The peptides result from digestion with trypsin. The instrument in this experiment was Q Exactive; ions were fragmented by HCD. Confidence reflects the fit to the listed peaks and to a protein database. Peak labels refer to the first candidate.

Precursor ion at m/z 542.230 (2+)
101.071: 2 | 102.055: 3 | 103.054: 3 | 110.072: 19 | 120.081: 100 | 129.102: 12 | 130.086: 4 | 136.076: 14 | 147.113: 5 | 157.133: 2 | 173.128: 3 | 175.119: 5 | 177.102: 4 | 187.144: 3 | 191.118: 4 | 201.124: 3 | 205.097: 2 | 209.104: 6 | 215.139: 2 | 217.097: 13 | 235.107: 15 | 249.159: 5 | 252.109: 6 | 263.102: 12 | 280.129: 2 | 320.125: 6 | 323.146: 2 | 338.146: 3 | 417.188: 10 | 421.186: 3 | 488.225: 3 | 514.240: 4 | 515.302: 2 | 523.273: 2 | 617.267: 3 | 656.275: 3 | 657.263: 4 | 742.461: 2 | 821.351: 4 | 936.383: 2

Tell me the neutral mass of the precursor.
1082.445 Da; that is (m/z − 1.00728) times 2.

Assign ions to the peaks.
immonium F = 120.08, immonium H = 110.07, a2 = 235.11, b2 = 263.10, y3 = 417.19, internal AH = 209.10, b3 = 320.13, internal HN = 252.11, internal GF-CO = 177.10, y7 = 821.35, y4 = 488.23, internal EAH = 338.15, immonium E = 102.06, y5 = 617.27, internal AHN = 323.15, y8 = 936.38, internal GF = 205.10, y2 = 280.13

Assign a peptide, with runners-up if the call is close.
FDGFEAHNF
Assignment confidence: 99%

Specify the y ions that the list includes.
y2, y3, y4, y5, y7 and y8.